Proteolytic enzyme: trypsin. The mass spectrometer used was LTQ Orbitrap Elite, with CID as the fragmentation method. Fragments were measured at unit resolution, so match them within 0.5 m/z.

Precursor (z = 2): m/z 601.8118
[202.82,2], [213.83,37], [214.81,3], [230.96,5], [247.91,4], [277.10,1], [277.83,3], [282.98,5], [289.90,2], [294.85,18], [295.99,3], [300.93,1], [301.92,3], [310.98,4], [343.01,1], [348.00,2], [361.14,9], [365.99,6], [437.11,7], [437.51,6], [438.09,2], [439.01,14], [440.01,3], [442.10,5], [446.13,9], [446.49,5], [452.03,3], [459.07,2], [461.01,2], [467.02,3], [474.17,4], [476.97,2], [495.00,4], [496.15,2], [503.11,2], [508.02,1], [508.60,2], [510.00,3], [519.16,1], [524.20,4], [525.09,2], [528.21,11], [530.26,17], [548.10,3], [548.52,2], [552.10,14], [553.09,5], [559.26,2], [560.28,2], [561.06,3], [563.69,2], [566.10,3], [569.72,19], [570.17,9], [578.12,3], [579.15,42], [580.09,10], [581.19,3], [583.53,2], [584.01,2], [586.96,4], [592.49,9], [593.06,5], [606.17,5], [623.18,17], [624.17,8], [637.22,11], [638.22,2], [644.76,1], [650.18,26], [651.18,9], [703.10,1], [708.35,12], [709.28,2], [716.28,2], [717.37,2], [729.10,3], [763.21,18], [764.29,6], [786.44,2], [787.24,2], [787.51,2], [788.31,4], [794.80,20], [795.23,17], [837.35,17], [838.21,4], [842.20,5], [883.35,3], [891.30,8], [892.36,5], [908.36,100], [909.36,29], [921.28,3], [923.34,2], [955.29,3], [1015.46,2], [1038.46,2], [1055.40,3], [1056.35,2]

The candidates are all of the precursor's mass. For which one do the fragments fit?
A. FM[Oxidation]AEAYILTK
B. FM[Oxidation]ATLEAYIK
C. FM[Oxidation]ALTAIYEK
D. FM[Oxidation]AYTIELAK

Option A: FM[Oxidation]AEAYILTK.

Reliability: 99%
Labelled peaks: 361.14 y3; 474.17 y4; 637.22 y5; 708.35 y6; 837.35 y7; 908.36 y8; 1055.40 y9; 528.21 y9++; 294.85 b2; 365.99 b3; 495.00 b4; 566.10 b5; 729.10 b6; 842.20 b7; 955.29 b8; 348.00 b3-H2O; 548.10 b5-H2O; 467.02 a4; 592.49 p-H2O++; 496.15 b4 isotope; 638.22 y5 isotope; 709.28 y6 isotope; 838.21 y7 isotope; 909.36 y8 isotope